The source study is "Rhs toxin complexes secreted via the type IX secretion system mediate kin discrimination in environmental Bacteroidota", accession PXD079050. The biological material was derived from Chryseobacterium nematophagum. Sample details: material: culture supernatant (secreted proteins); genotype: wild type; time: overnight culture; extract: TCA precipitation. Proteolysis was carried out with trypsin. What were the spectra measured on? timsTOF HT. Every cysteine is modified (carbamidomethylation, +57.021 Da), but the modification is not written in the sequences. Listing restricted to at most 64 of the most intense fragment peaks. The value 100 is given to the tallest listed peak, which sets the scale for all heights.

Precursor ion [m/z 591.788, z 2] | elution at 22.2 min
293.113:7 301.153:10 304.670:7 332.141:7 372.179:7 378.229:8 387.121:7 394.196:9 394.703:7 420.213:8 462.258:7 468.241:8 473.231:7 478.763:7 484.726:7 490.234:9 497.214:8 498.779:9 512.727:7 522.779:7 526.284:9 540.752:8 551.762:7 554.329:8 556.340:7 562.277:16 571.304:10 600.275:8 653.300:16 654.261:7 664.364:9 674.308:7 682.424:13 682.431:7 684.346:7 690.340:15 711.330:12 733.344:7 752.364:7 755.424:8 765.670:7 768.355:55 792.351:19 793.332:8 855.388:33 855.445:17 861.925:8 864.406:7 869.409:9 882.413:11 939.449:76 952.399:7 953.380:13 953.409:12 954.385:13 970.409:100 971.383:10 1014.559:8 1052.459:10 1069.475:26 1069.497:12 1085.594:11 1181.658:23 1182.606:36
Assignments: 468.241 y4+, 711.330 y6+ +NE, 768.355 y7+ +G, 855.388 y8+ +S, 970.409 y9+ +D, 1069.475 y10+ +V, 952.399 y9-H2O+, 953.380 y9-NH3+, 1052.459 y10-NH3+, 954.385 y9-NH3+ isotope
Top hit: IVDSGNESSFK (confident)
Theoretical neutral mass: 1181.5564 Da
Intensity explained: 32%
Bonds covered: 6 of 10
Precursor neutral mass: 1181.561 Da
Residues the ladder does not order: N6-E7, S8-K11